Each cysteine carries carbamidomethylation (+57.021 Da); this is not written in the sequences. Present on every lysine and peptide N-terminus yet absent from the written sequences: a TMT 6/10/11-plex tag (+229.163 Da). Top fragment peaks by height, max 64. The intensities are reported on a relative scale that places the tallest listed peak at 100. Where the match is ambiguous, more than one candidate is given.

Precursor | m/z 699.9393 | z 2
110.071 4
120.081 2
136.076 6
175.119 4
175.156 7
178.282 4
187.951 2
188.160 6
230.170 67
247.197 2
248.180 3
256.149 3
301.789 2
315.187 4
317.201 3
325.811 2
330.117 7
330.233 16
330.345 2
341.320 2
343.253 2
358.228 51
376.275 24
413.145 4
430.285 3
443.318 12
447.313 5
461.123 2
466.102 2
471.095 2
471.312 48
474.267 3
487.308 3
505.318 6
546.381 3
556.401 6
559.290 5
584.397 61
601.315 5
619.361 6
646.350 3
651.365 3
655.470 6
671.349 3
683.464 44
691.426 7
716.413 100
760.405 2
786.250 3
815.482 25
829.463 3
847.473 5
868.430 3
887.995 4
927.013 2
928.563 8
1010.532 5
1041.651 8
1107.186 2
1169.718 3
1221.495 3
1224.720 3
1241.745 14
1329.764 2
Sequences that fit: {"QLIVPNEK": "99%"}
Modified residues: only the fixed ones | Monoisotopic mass: 1397.8648 Da | Intensity explained: 75% | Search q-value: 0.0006 | Source protein: AP-3 complex subunit beta-1 (Ap3b1, Q9Z1T1) | Measured neutral mass: 1397.864 Da | Stretches of unproven order: none
Peak labels:
- 230.17: whole tag
- 330.23: a_1+
- 358.23: b_1+
- 376.28: y_1+
- 443.32: a_2+
- 471.31: b_2+
- 487.31: y_2-H2O+
- 505.32: y_2+
- 556.40: a_3+
- 584.40: b_3+
- 619.36: y_3+
- 655.47: a_4+
- 683.46: b_4+
- 691.43: parent-NH3++
- 716.41: y_4+
- 815.48: y_5+
- 928.56: y_6+
- 1041.65: y_7+

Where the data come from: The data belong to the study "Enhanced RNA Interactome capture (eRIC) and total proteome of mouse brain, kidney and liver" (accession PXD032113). The sample material stems from Mus musculus. Sample conditions: strain: C57BL/6J; genotype: wild type. Proteins were subjected to digestion with trypsin. The spectra were recorded on Orbitrap Fusion Lumos.